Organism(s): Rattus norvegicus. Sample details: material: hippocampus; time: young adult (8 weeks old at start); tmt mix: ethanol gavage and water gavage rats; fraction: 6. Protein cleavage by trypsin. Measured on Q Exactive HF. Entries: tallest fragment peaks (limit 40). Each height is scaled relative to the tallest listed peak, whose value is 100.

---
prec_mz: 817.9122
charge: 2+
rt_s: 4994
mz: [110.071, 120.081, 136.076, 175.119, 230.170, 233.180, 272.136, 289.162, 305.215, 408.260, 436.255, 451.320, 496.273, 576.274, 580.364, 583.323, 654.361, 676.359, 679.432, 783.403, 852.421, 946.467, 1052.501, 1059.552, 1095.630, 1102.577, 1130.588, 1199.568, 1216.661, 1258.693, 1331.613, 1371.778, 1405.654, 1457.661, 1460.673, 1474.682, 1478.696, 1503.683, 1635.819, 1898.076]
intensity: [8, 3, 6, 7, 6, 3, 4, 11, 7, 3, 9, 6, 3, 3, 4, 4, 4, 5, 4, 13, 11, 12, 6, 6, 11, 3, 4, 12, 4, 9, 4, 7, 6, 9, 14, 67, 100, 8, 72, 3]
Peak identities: 783.403 b(4), 1199.568 y(10), 946.467 b(5), 289.162 y(2), 852.421 y(7), 436.255 b(1), 305.215 intact tag, 175.119 y(1), 1052.501 y(9), 1059.552 b(6), 136.076 Y immonium, 272.136 y(2)-17, 654.361 b(3), 583.323 b(2), 1130.588 b(7), 120.081 F immonium, 408.260 a(1), 576.274 y(5)
Top candidate: [+304.2071]-MFAEYLASENR
Probability correct: 0.99
Formula: C66[13C]7H112N16[15N]2O22S | Theoretical neutral mass: 1633.8095 Da | Error: +0.2 ppm | Matched intensity: 26% | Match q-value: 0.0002 | Neutral mass: 1633.810 Da | Stretches of unproven order: S8-E9